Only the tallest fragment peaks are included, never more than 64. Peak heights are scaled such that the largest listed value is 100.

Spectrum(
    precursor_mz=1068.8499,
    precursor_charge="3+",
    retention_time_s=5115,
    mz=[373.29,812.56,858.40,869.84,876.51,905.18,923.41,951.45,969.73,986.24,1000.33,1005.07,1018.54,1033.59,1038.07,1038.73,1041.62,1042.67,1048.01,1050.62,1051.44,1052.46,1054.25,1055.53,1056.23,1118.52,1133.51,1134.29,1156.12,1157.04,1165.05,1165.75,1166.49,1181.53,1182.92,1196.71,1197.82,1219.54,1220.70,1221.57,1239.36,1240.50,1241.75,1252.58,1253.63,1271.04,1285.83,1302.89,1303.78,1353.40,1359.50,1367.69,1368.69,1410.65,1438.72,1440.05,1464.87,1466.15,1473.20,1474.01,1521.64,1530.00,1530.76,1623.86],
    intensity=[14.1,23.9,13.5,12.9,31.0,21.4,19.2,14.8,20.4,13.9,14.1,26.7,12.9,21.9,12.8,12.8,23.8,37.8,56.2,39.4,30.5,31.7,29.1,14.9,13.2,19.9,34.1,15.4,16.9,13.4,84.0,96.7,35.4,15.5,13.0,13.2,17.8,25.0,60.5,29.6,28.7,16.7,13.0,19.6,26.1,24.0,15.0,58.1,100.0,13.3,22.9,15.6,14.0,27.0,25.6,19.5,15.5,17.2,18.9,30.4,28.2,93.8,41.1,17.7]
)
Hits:
1) EKNDLQLQVQAEAEGLADAEERC(+47.98)DQLIK, probability 0.80
2) none of these, probability 0.20
Neutral mass: 3203.528 Da
Assigned peaks: 373.29: y_3, 869.84: y_15++, 905.18: y_16++, 923.41: y_7, 951.45: b_8-H2O, 969.73: y_17++ or b_8, 1005.07: y_18++, 1050.62: b_9-H2O, 1051.44: b_9-H2O iso1, 1052.46: y_8, 1118.52: y_20++, 1181.53: y_9, 1182.92: y_21++, 1196.71: b_10, 1219.54: b_22++, 1239.36: y_22++, 1252.58: y_10, 1302.89: y_23++, 1359.50: y_24++, 1367.69: y_11, 1368.69: y_11 iso1, 1438.72: y_12, 1473.20: b_26++, 1474.01: y_26++, 1530.00: b_27++

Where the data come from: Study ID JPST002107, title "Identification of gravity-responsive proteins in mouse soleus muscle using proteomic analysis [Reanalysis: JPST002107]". The specimen is from Mus musculus. Recorded for this sample: strain: C57BL/6J; material: soleus muscle; treatment: hypergravity. The protein sample was treated with trypsin for digestion. Mass spectrometer used: LTQ Orbitrap Elite. Fragments were measured at unit resolution, so match them within 0.5 m/z.